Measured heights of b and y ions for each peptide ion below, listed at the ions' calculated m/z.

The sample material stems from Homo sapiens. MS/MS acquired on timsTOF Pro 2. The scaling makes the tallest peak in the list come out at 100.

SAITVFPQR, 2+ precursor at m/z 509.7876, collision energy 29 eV
400.23 / 100 <y3>
472.28 / 42 <b5>
547.30 / 68 <y4>
646.37 / 22 <y5>
747.41 / 68 <y6>
860.50 / 36 <y7>

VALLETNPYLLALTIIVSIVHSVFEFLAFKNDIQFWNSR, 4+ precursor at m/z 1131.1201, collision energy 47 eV
284.20 / 63 <b3>
376.19 / 100 <y3>
397.28 / 52 <b4>
526.32 / 84 <b5>
562.27 / 15 <y4>
627.37 / 51 <b6>
709.34 / 29 <y5>
727.86 / 16 <y11++>
741.41 / 44 <b7>
763.38 / 45 <y12++>
837.40 / 13 <y6>
950.48 / 70 <y7>
1001.53 / 33 <b9>
1031.51 / 51 <y16++>
1114.61 / 27 <b10>
1179.55 / 28 <y9>
1193.09 / 33 <y19++>
1242.63 / 24 <y20++>
1299.17 / 28 <y21++>
1307.65 / 65 <y10>
1342.68 / 13 <y22++>
1392.22 / 30 <y23++>
1448.76 / 54 <y24++>
1454.72 / 13 <y11>
1505.30 / 12 <y25++>
1525.75 / 32 <y12>
1555.83 / 13 <y26++>
1612.37 / 26 <y27++>
1647.89 / 12 <y28++>

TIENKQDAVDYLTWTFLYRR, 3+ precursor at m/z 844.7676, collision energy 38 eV
344.18 / 81 <b3>
458.22 / 15 <b4>
557.77 / 59 <b10++>
607.37 / 13 <y4>
709.88 / 67 <y10++>
714.38 / 28 <b6>
767.40 / 16 <y11++>
829.41 / 56 <b7>
839.41 / 28 <b14++>
852.45 / 52 <y13++>
900.44 / 47 <b8>
909.96 / 72 <y14++>
973.99 / 92 <y15++>
999.51 / 37 <b9>
1038.04 / 100 <y16++>
1095.06 / 92 <y17++>
1114.54 / 16 <b10>
1159.58 / 85 <y18++>

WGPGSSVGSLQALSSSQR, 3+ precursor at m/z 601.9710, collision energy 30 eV
390.21 / 82 <y3>
477.24 / 68 <y4>
495.27 / 75 <y9++>
564.27 / 100 <y5>
572.25 / 85 <b6>
671.31 / 38 <b7>
677.36 / 42 <y6>
748.39 / 69 <y7>
876.45 / 15 <y8>
928.45 / 31 <b10>

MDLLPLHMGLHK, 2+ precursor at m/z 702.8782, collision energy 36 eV
247.07 / 61 <b2>
284.17 / 36 <y2>
360.16 / 66 <b3>
454.28 / 8 <y4>
473.24 / 44 <b4>
570.30 / 29 <b5>
585.32 / 25 <y5>
683.38 / 23 <b6>
722.38 / 9 <y6>
820.44 / 21 <b7>
835.46 / 16 <y7>
932.51 / 100 <y8>
1158.68 / 7 <y10>

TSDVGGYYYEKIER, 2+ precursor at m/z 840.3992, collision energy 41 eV
304.11 / 41 <b3>
403.18 / 59 <b4>
417.25 / 71 <y3>
674.38 / 33 <y5>
680.29 / 37 <b7>
837.45 / 97 <y6>
843.35 / 16 <b8>
1000.51 / 66 <y7>
1163.57 / 100 <y8>
1220.59 / 17 <y9>
1277.62 / 31 <y10>

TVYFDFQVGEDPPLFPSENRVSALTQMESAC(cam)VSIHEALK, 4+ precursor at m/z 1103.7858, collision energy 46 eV
364.19 / 96 <b3>
773.35 / 57 <b6>
1000.48 / 24 <b8>
1214.62 / 92 <y11>
1301.57 / 100 <b11>
1329.15 / 45 <y24++>
1398.62 / 24 <b12>
1405.69 / 92 <b25++>
1474.70 / 61 <y13>
1507.76 / 20 <y27++>

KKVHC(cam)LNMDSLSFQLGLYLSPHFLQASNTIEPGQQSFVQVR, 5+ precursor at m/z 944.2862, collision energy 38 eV
274.19 / 24 <y2>
402.25 / 8 <y3>
496.27 / 80 <y8++>
501.31 / 9 <y4>
573.31 / 100 <y10++>
648.38 / 8 <y5>
707.35 / 9 <b12++>
735.41 / 10 <y6>
863.47 / 42 <y7>
901.46 / 35 <b15++>
1048.55 / 17 <y9>
1124.58 / 55 <b19++>
1145.61 / 22 <y10>
1168.10 / 21 <b20++>
1274.65 / 8 <y11>
1373.70 / 9 <y24++>

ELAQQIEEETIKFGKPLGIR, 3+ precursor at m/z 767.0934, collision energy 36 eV
314.17 / 74 <b3>
345.22 / 25 <y3>
442.23 / 11 <b4>
458.31 / 9 <y4>
508.32 / 23 <y9++>
555.36 / 59 <y5>
564.87 / 21 <y10++>
570.29 / 10 <b5>
615.39 / 26 <y11++>
679.91 / 35 <y12++>
683.37 / 44 <b6>
740.48 / 35 <y7>
744.43 / 21 <y13++>
808.95 / 50 <y14++>
865.50 / 100 <y15++>
872.96 / 42 <b15++>
887.55 / 55 <y8>
921.49 / 24 <b16++>
929.53 / 70 <y16++>
978.03 / 60 <b17++>
993.55 / 48 <y17++>
1015.64 / 11 <y9>
1029.07 / 43 <y18++>
1128.73 / 10 <y10>
1229.77 / 11 <y11>
1487.86 / 9 <y13>

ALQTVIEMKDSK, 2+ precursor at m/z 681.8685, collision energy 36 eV
234.14 / 15 <y2>
313.19 / 30 <b3>
349.17 / 88 <y3>
414.23 / 33 <b4>
477.27 / 37 <y4>
608.31 / 67 <y5>
737.35 / 100 <y6>
850.43 / 53 <y7>
949.50 / 12 <y8>
1050.55 / 35 <y9>
1129.59 / 60 <b10>
1178.61 / 29 <y10>